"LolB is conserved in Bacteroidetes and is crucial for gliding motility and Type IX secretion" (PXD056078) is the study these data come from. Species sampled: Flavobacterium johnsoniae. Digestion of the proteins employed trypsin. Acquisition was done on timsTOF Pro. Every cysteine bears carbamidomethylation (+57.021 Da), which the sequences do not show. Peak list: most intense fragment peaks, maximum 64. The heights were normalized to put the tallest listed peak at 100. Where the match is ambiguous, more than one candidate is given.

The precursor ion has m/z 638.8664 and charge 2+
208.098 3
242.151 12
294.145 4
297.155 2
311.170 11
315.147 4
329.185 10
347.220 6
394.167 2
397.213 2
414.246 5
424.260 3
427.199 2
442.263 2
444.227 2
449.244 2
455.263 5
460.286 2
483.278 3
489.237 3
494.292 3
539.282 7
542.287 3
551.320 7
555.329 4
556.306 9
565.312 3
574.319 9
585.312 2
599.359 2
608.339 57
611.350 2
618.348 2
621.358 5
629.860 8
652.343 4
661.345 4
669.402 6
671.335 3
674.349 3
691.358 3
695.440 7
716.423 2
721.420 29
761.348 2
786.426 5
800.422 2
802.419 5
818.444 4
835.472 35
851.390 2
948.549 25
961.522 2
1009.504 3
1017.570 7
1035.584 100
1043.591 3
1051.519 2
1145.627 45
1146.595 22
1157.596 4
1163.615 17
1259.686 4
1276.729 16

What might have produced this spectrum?
IQSLNLGGFISK
Assignment confidence: confident

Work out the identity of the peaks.
y4	494.292
y5	551.320
y6	608.339
y7	721.420
y8	835.472
y9	948.549
y10	1035.584
b2	242.151
b3	329.185
b4	442.263
b5	556.306
b6	669.402
b10	1043.591
y8-NH3	818.444
y10-H2O	1017.570
y11-H2O	1145.627
y11-NH3	1146.595
b3-H2O	311.170
b4-H2O	424.260
b5-NH3	539.282
parent-H2O++	629.860
parent	1276.729